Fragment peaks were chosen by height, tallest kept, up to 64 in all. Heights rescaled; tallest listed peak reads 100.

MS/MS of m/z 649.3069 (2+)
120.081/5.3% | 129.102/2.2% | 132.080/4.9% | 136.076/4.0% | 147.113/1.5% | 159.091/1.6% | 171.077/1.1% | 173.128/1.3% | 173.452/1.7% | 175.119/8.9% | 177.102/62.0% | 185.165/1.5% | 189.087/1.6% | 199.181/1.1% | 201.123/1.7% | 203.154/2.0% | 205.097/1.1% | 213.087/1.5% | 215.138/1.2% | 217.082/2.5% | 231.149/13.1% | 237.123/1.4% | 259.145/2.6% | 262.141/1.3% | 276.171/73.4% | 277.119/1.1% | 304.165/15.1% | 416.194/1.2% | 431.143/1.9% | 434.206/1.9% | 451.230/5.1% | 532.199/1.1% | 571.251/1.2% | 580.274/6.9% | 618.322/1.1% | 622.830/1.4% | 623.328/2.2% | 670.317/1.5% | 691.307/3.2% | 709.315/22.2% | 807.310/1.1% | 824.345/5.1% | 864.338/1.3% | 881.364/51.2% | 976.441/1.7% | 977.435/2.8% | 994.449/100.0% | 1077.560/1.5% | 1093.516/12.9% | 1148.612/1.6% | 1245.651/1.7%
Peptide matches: {"(+57.02)-FVIGDEEFER": "fairly confident"}
PTMs: carbamidomethylation on the N-terminus | Matched intensity: 85% | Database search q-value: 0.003 | From protein: S-adenosylmethionine-dependent nucleotide dehydratase RSAD2 (RSAD2, Q8WXG1) | Observed mass: 1296.599 Da | Order not shown by the fragments: none
Peak labels:
994.449,b8
276.171,a2
177.102,a1
881.364,y7
709.315,y5
304.165,b2
1093.516,y9
175.119,y1
580.274,y4
120.081,imm(F)
824.345,y6
451.230,y3
691.307,y5-H2O
431.143,int(GDEE)
434.206,y3-NH3
976.441,b8-H2O
864.338,y7-NH3
807.310,y6-NH3
277.119,int(EF)
205.097,b1

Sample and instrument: Sample organism: Homo sapiens. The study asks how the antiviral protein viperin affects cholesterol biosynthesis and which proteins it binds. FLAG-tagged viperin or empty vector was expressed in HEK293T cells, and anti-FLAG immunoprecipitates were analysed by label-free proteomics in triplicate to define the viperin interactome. Experimental condition: strain: HEK293T; material: cells; genotype: 3x-FLAG-viperin overexpression; treatment: anti-FLAG pull-down; extract: anti-FLAG immunoprecipitation. Digestion of the proteins employed trypsin. Precursors were fragmented using HCD; instrument: Orbitrap Fusion.